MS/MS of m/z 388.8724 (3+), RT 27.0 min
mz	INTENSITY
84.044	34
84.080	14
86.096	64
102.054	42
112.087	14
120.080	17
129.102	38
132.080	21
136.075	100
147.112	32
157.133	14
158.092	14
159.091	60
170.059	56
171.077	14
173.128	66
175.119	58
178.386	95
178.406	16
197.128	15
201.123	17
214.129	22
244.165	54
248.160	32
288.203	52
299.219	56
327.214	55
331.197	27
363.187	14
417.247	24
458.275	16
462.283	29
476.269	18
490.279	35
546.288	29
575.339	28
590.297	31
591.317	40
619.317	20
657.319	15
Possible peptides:
1. [+57.0215]-RLYEEEIR: 85%
Modified residues: carbamidomethylation on the N-terminus
Calculated mass: 1163.5935 Da
Share of listed intensity explained: 48%
Cleavages seen: 7 of 7
Residues the ladder does not order: none
Annotated peaks:
| m/z | ion |
|---|---|
| 136.075 | immonium Y |
| 86.096 | immonium L/I |
| 175.119 | y1 |
| 299.219 | a2 |
| 327.214 | b2 |
| 288.203 | y2 |
| 102.054 | immonium E |
| 490.279 | b3 |
| 84.044 | immonium E-H2O |
| 462.283 | a3 |
| 546.288 | y4 |
| 417.247 | y3 |
| 214.129 | b1 |
| 619.317 | b4 |
| 657.319 | y5-H2O |
| 158.092 | y1-NH3 |
| 112.087 | immonium R-NH3 |

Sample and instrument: Sampled organism(s): Homo sapiens. The protein sample was treated with trypsin for digestion. Instrument = Orbitrap Fusion Lumos; fragmentation = HCD.